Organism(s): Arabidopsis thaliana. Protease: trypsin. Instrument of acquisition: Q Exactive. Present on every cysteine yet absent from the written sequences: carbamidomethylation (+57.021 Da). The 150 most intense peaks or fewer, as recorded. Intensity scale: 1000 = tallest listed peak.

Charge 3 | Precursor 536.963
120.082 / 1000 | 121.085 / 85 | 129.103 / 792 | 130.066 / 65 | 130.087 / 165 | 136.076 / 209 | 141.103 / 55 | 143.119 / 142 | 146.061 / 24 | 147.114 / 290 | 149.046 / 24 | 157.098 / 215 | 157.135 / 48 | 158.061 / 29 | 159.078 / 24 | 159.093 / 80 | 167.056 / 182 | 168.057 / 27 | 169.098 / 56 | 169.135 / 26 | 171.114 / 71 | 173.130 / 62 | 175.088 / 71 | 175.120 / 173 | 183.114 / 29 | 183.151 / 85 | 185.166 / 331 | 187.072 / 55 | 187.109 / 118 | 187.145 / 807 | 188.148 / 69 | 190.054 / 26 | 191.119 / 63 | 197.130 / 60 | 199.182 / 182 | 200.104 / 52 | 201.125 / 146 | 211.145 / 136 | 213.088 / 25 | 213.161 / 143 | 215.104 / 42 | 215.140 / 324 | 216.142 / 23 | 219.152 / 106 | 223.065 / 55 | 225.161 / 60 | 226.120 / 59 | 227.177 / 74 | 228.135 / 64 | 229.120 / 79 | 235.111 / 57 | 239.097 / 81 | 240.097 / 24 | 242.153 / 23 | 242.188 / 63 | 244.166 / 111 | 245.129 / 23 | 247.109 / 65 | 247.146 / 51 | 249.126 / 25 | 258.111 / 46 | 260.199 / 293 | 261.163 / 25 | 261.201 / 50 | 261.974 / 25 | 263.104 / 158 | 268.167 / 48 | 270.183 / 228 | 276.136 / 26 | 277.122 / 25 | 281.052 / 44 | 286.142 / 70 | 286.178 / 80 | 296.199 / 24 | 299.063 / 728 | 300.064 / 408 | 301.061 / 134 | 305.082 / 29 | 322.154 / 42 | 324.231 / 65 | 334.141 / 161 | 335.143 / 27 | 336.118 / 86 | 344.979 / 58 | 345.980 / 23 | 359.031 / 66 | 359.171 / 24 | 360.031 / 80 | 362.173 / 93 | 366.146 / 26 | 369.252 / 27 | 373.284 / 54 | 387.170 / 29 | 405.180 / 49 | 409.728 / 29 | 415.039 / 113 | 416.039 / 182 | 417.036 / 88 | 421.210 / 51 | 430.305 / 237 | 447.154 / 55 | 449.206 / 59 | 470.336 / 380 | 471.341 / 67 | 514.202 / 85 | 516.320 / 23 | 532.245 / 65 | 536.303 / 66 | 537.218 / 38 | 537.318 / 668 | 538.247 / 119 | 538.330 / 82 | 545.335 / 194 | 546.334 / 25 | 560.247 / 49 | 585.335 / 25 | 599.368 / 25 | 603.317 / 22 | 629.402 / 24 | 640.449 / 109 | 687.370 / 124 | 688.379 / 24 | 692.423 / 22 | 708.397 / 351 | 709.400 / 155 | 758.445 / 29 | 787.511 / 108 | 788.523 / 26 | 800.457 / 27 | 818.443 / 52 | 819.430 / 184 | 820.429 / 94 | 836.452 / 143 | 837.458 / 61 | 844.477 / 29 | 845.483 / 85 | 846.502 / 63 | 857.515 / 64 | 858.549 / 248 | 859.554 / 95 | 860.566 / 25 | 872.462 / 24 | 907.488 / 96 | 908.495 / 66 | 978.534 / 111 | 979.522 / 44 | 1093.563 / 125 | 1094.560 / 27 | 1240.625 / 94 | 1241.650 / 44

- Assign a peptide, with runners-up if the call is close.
  GVLVFDAAQYDGILK
Posterior probability: 0.99

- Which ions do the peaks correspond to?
  147.114  y1
260.199  y2
373.284  y3
187.145  y3^2
430.305  y4
545.335  y5
708.397  y6
836.452  y7
907.488  y8
978.534  y9
1093.563  y10
1240.625  y11
157.098  b2
270.183  b3
369.252  b4
516.320  b5
130.087  y1-NH3
818.443  y7-H2O
819.430  y7-NH3
409.728  y7-H2O^2
129.103  a2
242.188  a3
143.119  internal-GI-CO
159.078  internal-DA-CO
171.114  internal-GI
185.166  internal-VL-CO
187.072  internal-DA
199.182  internal-IL-CO
200.104  internal-AQ
213.161  internal-VL
219.152  internal-VF-CO
227.177  internal-IL
235.111  internal-FD-CO
247.146  internal-VF
258.111  internal-DAA
263.104  internal-FD
286.142  internal-DGI
334.141  internal-FDA
362.173  internal-VFD
405.180  internal-FDAA
449.206  internal-YDGI
120.082  Imm-F
136.076  Imm-Y
121.085  Imm-F 13C
261.201  y2 13C
335.143  internal-FDA 13C
546.334  y5 13C
709.400  y6 13C
820.429  y7-NH3 13C
837.458  y7 13C
908.495  y8 13C
1094.560  y10 13C

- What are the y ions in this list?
  y1, y2, y3, y4, y5, y6, y7, y8, y9, y10 and y11.

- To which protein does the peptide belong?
  (thale cress) hypothetical protein (AT9943_LOCUS11431, A0A7G2EML3), residues 520 to 534; the same sequence is also encoded elsewhere (other genes: 2).